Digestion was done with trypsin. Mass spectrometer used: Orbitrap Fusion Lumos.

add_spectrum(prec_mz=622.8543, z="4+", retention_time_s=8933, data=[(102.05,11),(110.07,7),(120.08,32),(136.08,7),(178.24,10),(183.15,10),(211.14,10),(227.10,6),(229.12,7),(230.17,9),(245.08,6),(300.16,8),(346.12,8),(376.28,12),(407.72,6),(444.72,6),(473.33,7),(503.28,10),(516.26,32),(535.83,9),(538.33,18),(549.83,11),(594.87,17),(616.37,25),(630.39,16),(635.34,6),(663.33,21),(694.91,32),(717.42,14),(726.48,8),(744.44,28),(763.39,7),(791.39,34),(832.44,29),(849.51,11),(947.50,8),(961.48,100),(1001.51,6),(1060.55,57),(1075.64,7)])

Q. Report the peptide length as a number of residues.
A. Length: 18 residues.

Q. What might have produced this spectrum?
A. [TMT6plex]-NDGFQPLVEALSYVPRPK[TMT6plex]
Confidence in the match: confident, 99%

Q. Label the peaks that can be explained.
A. 791.39 -> b5, 694.91 -> y10 2+, 516.26 -> b3, 120.08 -> Imm-F, 744.44 -> y11 2+, 663.33 -> b4, 538.33 -> y7 2+, 594.87 -> y8 2+, 630.39 -> y9 2+, 376.28 -> y1, 102.05 -> Imm-E, 849.51 -> y13 2+, 183.15 -> PL-CO internal, 211.14 -> PL internal, 230.17 -> tag ion, 300.16 -> VEA internal, 726.48 -> y4, 229.12 -> VE internal, 473.33 -> y2, 763.39 -> a5, 136.08 -> Imm-Y, 1075.64 -> y7, 635.34 -> a4